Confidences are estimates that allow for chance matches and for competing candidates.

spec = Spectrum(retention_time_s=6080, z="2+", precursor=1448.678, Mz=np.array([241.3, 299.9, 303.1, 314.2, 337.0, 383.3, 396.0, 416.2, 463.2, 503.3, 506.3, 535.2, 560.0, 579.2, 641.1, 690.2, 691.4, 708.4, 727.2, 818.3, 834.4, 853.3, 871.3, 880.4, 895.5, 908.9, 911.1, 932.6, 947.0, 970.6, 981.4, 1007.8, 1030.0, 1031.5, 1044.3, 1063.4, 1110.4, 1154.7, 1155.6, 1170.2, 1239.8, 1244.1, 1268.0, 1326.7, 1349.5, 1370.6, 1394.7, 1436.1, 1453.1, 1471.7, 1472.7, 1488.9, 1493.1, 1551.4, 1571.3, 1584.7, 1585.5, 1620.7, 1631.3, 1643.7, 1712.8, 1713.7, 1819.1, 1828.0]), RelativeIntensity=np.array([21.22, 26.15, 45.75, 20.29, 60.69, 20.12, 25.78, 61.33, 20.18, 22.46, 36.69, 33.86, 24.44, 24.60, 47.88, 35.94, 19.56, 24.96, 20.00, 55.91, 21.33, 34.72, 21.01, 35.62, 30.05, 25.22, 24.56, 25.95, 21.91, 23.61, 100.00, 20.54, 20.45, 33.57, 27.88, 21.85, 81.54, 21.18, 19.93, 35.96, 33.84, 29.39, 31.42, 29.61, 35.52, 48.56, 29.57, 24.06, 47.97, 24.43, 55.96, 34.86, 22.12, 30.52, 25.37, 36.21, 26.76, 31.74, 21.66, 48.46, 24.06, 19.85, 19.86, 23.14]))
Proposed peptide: IGFFNQQYADQLTMEETATEYLQR (99%)
Molecular formula: C128H190N32O43S
Share of listed intensity explained: 32%
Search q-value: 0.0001
Fragment assignments: 981.4 -> y8 or b8-NH3; 1110.4 -> y9; 416.2 -> y3; 1370.6 -> y11; 303.1 -> y2; 1584.7 -> y13; 690.2 -> b6-NH3; 880.4 -> y7; 1031.5 -> y17^2; 1585.5 -> y13 13C; 708.4 -> y5; 579.2 -> y4 or b5; 1471.7 -> y12; 1712.8 -> y14; 1828.0 -> y15; 1713.7 -> y14 13C; 691.4 -> b6-NH3 13C

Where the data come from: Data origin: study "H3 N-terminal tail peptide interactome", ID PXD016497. Organism of origin: Xenopus laevis. Sample details: material: egg extract; extract: biotinylated H3.3 N-terminal tail peptide pull-down, streptavidin beads. Enzymatic digestion was performed using trypsin. Measured on Orbitrap Fusion (HCD). The fragment scans are low resolution (about ±0.5 m/z).